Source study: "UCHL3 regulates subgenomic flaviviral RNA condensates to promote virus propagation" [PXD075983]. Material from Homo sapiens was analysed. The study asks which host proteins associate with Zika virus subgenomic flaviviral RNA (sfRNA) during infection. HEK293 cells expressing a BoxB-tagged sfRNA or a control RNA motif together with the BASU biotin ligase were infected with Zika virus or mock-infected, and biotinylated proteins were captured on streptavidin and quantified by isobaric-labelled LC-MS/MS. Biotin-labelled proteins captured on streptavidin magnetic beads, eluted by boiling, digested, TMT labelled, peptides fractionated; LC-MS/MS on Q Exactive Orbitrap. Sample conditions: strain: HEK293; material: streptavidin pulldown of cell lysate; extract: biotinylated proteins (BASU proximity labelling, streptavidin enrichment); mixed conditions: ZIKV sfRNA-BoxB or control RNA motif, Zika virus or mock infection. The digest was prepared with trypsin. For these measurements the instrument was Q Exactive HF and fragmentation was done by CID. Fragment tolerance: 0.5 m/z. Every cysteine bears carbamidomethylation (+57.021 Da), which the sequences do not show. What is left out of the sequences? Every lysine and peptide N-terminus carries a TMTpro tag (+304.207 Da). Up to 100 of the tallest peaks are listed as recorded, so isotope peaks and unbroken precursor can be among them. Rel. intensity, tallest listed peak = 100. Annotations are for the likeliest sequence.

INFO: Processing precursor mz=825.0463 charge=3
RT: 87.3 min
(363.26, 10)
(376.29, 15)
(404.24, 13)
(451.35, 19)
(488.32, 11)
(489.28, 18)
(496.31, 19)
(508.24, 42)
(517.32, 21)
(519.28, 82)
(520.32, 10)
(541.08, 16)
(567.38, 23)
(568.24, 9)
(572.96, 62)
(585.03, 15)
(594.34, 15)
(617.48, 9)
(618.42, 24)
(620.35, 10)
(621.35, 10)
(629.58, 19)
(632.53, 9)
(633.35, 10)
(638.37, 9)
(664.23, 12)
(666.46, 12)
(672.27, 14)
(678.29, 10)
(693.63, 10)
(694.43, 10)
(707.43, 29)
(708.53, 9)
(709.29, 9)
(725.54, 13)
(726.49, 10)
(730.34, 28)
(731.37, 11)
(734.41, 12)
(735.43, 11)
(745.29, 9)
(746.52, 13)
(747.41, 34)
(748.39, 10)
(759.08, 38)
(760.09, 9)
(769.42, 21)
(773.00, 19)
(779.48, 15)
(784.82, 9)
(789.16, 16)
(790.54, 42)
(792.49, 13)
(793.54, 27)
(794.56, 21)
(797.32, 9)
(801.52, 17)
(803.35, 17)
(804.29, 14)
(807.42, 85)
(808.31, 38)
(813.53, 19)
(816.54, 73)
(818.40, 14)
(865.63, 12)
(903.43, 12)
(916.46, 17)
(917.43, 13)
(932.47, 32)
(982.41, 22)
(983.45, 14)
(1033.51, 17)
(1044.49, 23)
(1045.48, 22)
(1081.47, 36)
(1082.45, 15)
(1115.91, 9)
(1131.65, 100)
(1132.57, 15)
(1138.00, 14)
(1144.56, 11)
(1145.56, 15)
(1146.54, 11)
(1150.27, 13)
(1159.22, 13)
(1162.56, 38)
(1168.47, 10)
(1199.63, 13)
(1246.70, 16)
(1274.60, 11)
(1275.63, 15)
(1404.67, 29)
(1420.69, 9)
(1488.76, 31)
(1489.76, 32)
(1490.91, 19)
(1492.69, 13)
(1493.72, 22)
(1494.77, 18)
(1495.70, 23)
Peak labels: 496.31: y4+, 567.38: y5+, 568.24: y5+ 13C, 594.34: b2+, 707.43: b3+, 708.53: b3+ 13C, 730.34: y6+, 731.37: y6+ 13C, 746.52: y14++, 779.48: b11++, 801.52: y7+, 916.46: y8+, 917.43: y8+ 13C, 982.41: b5+, 983.45: b5+ 13C, 1044.49: y10+, 1081.47: b6+, 1082.45: b6+ 13C, 1145.56: y11+, 1146.54: y11+ 13C, 1150.27: b18++, 1168.47: b7+
Proposed sequence: CELCDVSCTGADAYAAHIR
How sure: highly likely
Chemical formula: C95[13C]7H162N28[15N]2O35S3
Calculated monoisotopic mass: 2472.1157 Da
Precursor error: +0.6 ppm
Taxon: Homo sapiens
Measured neutral mass: 2472.117 Da
Stretches of unproven order: C1-E2, C4-D5, G10-A11, A16-I18